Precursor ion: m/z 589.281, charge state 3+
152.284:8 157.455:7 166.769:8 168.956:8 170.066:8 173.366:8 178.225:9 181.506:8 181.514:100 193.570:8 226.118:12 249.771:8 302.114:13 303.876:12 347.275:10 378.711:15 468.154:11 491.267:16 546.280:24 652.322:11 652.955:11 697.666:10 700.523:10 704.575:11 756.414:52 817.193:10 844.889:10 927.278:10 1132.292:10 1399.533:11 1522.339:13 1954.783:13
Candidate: DWEQPEPQPLGQWR
Est. probability: 90%
Modified residues: none
Chemical formula: C80H112N22O24
Calculated mass: 1764.8220 Da
Backbone bonds with an ion: 4 of 13
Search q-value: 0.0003
Protein: EF-hand domain-containing protein (CHLRE_02g141700v5, A0A2K3E450)
Position in protein: 829-842
Protein's organism: Chlamydomonas reinhardtii
Measured neutral mass: 1764.821 Da
Fragment annotation: 546.28 y4; 756.41 y6; 378.71 y6^2+; 491.27 y8^2+; 302.11 b2

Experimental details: Sample source (organism): Chlamydomonas reinhardtii. Conditions of this sample: strain: CC-4422 (dhc1b-3, mt+); genotype: dhc1b-3 temperature-sensitive dynein-2 heavy chain mutant; material: cilia; treatment: 34 °C for 10 hours, in situ DSSO cross-linking; medium: Tris-acetate-phosphate (TAP); extract: DSSO cross-linked peptides, size exclusion chromatography fraction; fraction: SEC B12. Proteolytic enzyme: trypsin. These spectra were measured on Orbitrap Eclipse.